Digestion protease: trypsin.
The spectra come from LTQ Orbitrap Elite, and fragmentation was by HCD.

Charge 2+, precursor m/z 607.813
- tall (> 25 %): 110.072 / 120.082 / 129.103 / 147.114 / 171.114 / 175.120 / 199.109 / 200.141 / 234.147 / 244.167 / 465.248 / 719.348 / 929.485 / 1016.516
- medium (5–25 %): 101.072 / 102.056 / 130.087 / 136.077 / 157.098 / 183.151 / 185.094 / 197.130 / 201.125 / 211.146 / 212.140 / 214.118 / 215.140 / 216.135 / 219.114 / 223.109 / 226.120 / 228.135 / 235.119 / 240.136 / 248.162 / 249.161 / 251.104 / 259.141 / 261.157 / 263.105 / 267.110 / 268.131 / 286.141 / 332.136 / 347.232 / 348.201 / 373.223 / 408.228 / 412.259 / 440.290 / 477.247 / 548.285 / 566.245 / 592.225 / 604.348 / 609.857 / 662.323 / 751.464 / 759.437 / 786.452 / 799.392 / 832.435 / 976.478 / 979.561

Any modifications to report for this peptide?
Modifications to report: none.

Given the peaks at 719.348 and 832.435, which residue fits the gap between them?
The distance between the peaks is 113.087, which fits the residue mass of leucine or isoleucine (L/I), 113.084.

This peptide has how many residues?
Residue count: 13.

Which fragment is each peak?
a2 171.114; y1 175.120; b2 199.109; b3-H2O 268.131; b3 286.141; y10++ 465.248; y5 477.247; y6 548.285; y7 662.323; y8 719.348; y9 832.435; y10 929.485; y11 1016.516

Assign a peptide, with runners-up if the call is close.
* TPSPLGNAGASSR: 0.99

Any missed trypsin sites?
The peptide contains none.

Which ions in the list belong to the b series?
b2 and b3.

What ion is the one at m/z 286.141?
What appears at m/z 286.141 is b3, namely the first 3 residues (TPS), charge 1+.

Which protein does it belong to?
UspA domain-containing protein (CAALFM_C503980WA, A0A1D8PNU5), residues 210 to 222.